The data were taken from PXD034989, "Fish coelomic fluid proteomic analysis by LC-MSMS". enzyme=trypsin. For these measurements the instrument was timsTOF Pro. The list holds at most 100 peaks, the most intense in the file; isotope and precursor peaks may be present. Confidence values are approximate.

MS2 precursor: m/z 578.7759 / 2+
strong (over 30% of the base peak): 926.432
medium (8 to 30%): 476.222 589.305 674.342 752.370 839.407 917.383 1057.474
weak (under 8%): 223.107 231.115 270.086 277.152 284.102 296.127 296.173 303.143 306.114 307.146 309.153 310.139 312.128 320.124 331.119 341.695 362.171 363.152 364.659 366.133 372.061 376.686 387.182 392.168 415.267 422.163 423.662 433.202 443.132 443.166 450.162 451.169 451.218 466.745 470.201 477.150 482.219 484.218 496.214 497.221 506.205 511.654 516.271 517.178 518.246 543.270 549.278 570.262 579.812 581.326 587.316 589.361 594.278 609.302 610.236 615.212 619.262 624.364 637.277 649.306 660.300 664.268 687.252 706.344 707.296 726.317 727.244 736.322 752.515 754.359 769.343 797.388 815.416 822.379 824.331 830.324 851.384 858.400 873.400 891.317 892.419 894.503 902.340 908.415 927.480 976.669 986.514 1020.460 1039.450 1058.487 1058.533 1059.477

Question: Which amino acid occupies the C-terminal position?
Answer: Arginine (R).

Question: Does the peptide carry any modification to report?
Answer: None.

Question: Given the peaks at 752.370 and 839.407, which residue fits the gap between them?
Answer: The difference is 87.037, which corresponds to serine (S), residue mass 87.032.

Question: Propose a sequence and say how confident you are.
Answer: VMSSYLWDR, confident, 99%

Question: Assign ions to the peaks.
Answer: 231.115 b2, 277.152 internal YL, 376.686 y5^2, 451.218 internal SSYL, 476.222 y3, 570.262 precursor-17^2, 589.305 y4, 752.370 y5, 822.379 y6-17, 839.407 y6, 908.415 y7-18, 926.432 y7, 1039.450 y8-18, 1057.474 y8, 1058.487 y8 13C